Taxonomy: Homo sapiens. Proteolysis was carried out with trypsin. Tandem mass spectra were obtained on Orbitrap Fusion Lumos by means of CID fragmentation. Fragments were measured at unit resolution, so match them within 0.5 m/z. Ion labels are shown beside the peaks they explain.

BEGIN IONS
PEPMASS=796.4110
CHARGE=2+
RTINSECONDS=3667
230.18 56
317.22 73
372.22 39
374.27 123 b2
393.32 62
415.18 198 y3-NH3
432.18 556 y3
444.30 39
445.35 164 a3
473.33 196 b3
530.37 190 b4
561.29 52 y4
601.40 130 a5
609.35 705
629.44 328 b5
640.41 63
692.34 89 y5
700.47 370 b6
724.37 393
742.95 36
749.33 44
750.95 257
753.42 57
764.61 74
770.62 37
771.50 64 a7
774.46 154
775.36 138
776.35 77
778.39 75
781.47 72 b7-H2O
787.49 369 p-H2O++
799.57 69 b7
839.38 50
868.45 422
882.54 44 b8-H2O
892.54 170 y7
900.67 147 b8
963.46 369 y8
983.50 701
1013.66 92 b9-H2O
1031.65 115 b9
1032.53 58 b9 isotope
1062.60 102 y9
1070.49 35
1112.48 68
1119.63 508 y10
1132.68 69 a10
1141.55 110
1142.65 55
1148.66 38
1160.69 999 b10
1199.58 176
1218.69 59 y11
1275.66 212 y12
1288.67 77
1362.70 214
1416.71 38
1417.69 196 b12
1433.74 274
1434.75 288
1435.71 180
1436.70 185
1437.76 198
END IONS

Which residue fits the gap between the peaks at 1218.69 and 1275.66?
Peak-to-peak difference 56.97; matches glycine (G), residue mass 57.02.

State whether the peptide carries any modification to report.
Yes (a TMT 6/10/11-plex tag on the N-terminus and carbamidomethylation on C12).

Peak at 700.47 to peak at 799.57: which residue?
Measured gap 99.10 versus residue mass 99.07: a match to valine (V).

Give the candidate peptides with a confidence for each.
[+229.1629]-SGVGVAVTMEPC[+57.0215]R [0.99]

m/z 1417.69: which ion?
The m/z 1417.69 peak is b12, meaning the first 12 residues (SGVGVAVTMEPC), charge 1+.

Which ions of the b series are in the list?
b2, b3, b4, b5, b6, b7, b8, b9, b10 and b12.

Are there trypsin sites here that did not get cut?
None present.